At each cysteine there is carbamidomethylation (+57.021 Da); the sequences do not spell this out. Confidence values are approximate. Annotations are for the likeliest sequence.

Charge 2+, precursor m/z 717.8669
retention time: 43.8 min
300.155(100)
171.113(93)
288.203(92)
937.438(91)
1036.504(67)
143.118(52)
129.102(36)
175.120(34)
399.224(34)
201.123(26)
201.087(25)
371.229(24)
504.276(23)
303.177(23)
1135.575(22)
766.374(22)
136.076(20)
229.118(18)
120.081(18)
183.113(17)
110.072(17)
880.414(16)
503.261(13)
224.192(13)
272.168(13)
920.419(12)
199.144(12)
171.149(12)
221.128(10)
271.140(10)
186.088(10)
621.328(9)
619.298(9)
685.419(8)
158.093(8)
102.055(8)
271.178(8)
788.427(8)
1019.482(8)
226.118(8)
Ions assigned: 175.120 = y1 | 288.203 = y2 | 504.276 = y4 | 766.374 = y6 | 880.414 = y7 | 937.438 = y8 | 1036.504 = y9 | 1135.575 = y10 | 171.113 = b2 | 300.155 = b3 | 399.224 = b4 | 158.093 = y1-17 | 271.178 = y2-17 | 920.419 = y8-17 | 1019.482 = y9-17 | 143.118 = a2 | 371.229 = a4 | 171.149 = internal-VV-28 | 199.144 = internal-VV | 201.087 = internal-AE | 201.123 = internal-EV-28 | 229.118 = internal-EV | 271.140 = internal-VGN | 102.055 = imm(E) | 120.081 = imm(F)
Peptide: VAEVVGNFDTDLR
Estimated probability: 0.99
Calculated mass: 1433.7151 Da | Precursor error: +2.9 ppm | Share of listed intensity explained: 80% | Neutral mass: 1433.719 Da | Order not shown by the fragments: V1-A2, F8-D9, T10-D11

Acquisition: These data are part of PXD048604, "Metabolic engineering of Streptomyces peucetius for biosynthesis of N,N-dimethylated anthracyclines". Origin (species): Streptomyces peucetius subsp. caesius. Proteins were cut into peptides with trypsin. Spectra were acquired by HCD fragmentation; the instrument was Q Exactive HF.